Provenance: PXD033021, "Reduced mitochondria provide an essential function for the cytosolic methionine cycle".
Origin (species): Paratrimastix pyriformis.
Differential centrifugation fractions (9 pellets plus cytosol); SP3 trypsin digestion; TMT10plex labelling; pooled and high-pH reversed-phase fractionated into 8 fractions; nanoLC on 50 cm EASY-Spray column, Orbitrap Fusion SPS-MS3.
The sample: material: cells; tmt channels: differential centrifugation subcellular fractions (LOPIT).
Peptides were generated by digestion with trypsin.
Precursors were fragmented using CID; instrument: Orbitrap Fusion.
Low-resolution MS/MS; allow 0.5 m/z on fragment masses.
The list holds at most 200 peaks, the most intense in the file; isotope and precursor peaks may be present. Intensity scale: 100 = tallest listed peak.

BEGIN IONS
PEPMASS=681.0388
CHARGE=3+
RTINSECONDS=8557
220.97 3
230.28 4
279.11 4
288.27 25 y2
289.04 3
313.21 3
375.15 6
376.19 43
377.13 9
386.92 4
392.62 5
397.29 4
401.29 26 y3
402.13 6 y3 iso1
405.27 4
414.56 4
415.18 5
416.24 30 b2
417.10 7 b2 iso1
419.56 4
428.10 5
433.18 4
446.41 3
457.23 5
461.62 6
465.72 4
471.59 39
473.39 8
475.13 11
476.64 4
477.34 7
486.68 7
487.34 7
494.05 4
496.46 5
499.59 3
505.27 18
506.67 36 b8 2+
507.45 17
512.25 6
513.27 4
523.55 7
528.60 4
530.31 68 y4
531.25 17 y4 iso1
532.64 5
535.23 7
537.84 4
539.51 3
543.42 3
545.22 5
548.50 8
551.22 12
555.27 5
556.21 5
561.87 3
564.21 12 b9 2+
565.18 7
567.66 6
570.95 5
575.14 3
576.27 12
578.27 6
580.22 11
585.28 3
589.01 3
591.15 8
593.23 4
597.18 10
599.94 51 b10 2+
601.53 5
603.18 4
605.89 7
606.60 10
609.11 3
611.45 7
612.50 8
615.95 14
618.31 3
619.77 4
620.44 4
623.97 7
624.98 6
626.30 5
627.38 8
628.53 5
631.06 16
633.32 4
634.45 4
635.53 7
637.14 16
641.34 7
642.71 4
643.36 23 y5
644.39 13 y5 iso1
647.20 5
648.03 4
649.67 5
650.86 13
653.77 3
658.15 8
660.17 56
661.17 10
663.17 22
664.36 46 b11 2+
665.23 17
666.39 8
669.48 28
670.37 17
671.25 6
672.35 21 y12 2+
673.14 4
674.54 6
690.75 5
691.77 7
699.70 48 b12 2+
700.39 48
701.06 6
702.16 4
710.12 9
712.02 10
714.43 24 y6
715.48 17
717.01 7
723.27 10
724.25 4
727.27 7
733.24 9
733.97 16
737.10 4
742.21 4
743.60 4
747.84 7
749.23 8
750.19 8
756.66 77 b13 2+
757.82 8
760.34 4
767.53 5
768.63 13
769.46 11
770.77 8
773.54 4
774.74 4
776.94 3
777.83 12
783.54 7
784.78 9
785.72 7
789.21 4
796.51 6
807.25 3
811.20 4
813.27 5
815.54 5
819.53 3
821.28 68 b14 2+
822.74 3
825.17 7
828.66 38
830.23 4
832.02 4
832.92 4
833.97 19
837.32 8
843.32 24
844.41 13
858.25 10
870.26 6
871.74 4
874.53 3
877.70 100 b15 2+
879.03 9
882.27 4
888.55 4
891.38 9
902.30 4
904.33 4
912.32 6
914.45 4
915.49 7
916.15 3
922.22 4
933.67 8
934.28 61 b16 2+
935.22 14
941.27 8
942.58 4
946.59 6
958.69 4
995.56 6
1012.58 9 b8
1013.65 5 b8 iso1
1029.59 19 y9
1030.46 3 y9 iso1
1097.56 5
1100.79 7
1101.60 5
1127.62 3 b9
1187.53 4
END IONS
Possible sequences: {"[TMT6plex]-SVPGEELADAEALELLR": "secure, 99%"}
Modifications: a TMT 6/10/11-plex tag on the N-terminus | Theoretical neutral mass: 2040.0942 Da | Protein match: Integrator complex subunit 11 (PAPYR_5024, A0ABQ8UIC4) | Protein's organism: Paratrimastix pyriformis | Neutral mass: 2040.095 Da | Residues the ladder does not order: S1-V2, P3-E5, E6-A8